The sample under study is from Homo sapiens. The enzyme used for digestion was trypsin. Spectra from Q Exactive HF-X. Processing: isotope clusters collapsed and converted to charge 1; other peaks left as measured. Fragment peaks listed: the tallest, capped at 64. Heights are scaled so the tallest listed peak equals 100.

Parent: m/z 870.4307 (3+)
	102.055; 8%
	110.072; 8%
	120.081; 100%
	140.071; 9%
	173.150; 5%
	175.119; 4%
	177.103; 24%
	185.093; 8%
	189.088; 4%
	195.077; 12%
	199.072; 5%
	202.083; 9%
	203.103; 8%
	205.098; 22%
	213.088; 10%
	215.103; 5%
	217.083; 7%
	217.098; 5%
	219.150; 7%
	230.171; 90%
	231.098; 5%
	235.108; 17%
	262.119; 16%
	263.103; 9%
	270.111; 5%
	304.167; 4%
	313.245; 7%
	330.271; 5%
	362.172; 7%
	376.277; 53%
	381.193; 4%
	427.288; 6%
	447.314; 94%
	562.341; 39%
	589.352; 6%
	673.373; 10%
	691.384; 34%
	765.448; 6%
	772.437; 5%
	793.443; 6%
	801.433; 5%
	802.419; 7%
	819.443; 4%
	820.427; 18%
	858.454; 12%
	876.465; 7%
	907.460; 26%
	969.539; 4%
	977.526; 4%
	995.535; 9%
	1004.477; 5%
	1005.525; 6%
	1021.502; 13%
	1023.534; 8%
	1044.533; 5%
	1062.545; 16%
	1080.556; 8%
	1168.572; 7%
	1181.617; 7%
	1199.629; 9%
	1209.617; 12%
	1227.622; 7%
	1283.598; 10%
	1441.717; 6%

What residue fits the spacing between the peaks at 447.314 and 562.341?
The interval measures 115.027 and matches aspartate (D), residue mass 115.027.

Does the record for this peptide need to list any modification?
Yes, the peptide is modified: a TMT 6/10/11-plex tag on K6 and a TMT 6/10/11-plex tag on K20.

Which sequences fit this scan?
{"ETGSSK(+229.16)GFGFVDFNSEEDAK(+229.16)": 0.99}

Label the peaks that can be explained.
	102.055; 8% a1
	110.072; 8% ?
	120.081; 100% F immonium
	140.071; 9% ?
	173.150; 5% ?
	175.119; 4% ?
	177.103; 24% int GF-CO
	185.093; 8% ?
	189.088; 4% int SE-CO
	195.077; 12% ?
	199.072; 5% int SE-H2O
	202.083; 9% int NS
	203.103; 8% a2
	205.098; 22% int GF
	213.088; 10% b2-H2O
	215.103; 5% int VD
	217.083; 7% int SE
	217.098; 5% ?
	219.150; 7% ?
	230.171; 90% intact tag
	231.098; 5% b2
	235.108; 17% int DF-CO
	262.119; 16% int FN
	263.103; 9% int DF
	270.111; 5% b3-H2O
	304.167; 4% int GFV
	313.245; 7% ?
	330.271; 5% ?
	362.172; 7% int FVD
	376.277; 53% y1
	381.193; 4% ?
	427.288; 6% ?
	447.314; 94% y2
	562.341; 39% y3
	589.352; 6% int GSSK(+229.16)
	673.373; 10% y4-H2O
	691.384; 34% y4
	765.448; 6% ?
	772.437; 5% ?
	793.443; 6% ?
	801.433; 5% b6-H2O
	802.419; 7% b6-NH3
	819.443; 4% b6
	820.427; 18% y5
	858.454; 12% b7-H2O
	876.465; 7% b7
	907.460; 26% y6
	969.539; 4% ?
	977.526; 4% ?
	995.535; 9% a8
	1004.477; 5% y7-NH3
	1005.525; 6% b8-H2O
	1021.502; 13% y7
	1023.534; 8% b8
	1044.533; 5% ?
	1062.545; 16% b9-H2O
	1080.556; 8% b9
	1168.572; 7% y8
	1181.617; 7% ?
	1199.629; 9% a10
	1209.617; 12% b10-H2O
	1227.622; 7% b10
	1283.598; 10% y9
	1441.717; 6% b12

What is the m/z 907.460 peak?
Peak m/z 907.460 -> y6: the last 6 residues (SEEDAK), charge 1+.

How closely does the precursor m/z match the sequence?
Error +0.2 ppm vs. calculated m/z 870.4306.

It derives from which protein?
Nucleolin (NCL, P19338), residues 605 to 624.

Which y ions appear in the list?
y1, y2, y3, y4, y5, y6, y7, y8 and y9.